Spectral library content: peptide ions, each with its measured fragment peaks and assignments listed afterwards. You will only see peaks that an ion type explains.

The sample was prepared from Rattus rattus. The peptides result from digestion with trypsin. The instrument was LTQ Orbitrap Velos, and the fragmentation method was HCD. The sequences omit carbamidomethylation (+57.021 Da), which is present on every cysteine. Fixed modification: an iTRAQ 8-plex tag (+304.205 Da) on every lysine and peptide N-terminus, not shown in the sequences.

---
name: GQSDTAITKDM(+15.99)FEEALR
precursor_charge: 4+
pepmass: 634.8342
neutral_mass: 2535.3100
masses: [175.1191,305.2094,359.2400,362.2305,462.2934,488.2836,490.2885,617.3143,692.3456,764.3923,775.3871,793.3967,847.4307,864.4333,962.4577]
heights: [84,49,33,79,27,46,100,27,74,46,48,44,55,80,53]
ann: ["y1","intact tag","y3","b1","a2","y4","b2","y5","b4","y6","b5-18","b5","b6-17","b6","y8-64"]
How sure: 99%

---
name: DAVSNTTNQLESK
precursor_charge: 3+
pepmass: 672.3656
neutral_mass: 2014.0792
masses: [198.0869,202.0831,216.0980,243.1090,305.2083,420.2363,451.3141,463.2792,491.2734,538.3470,562.3492,590.3414,649.3809,659.3623,667.3863,677.3734,780.4726,791.4180,874.4523]
heights: [9,8,9,11,8,82,33,15,100,38,21,77,13,18,24,20,10,27,9]
ann: ["NT-18 internal","SN internal","NT internal","NQ internal","intact tag","b1","y1","a2","b2","y2","a3","b3","y3-18","b4-18","y3","b4","y4","b5","b6-18"]
How sure: 99%

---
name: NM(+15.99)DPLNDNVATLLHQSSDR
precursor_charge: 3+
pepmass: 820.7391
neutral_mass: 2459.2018
masses: [110.0714,175.1191,183.1494,211.1442,230.0771,251.1502,266.1256,305.2095,325.1875,365.1682,419.2529,440.2141,464.2103,502.2888,566.2883,574.2591,575.2435,592.2689,617.3162,681.3156,729.3281,778.3707,827.4500,842.4124,891.4512,955.4942,1056.5403,1127.5819]
heights: [56,59,17,9,23,13,23,9,12,11,50,19,26,14,15,8,13,32,100,86,49,9,12,28,20,12,24,23]
ann: ["immonium H","y1","PL-28 internal","PL internal","ND internal","LH internal","HQ internal","intact tag","PLN internal","y6(2+)","b1","DPLN internal","y4","b2-64","b2","y5-18","y5-17","y5","b3-64","b3","y6","b4","b5-64","y7","b5","y8","y9","y10"]
How sure: 99%

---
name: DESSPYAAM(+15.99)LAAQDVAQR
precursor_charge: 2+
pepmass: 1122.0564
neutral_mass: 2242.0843
masses: [158.0925,175.1191,200.1031,233.1286,244.0930,261.1235,286.1523,315.1303,332.1612,357.1884,374.2148,403.1984,420.2364,473.2834,521.2842,549.2797,588.3105,608.3172,618.3017,636.3116,695.3494,705.3329,723.3440,787.4061,858.4431,955.4651,983.4614]
heights: [5,28,7,10,5,8,8,7,11,6,9,5,100,49,16,25,6,9,10,15,13,13,12,6,6,5,5]
ann: ["y1-17","y1","AQ internal","PY-28 internal","QD internal","PY internal","y2-17","AQD internal","PYA internal","y3-17","y3","PYAA internal","b1","y4","a2","b2","y5","a3","b3-18","b3","a4","b4-18","b4","y7","y8","a6","b6"]
How sure: 90%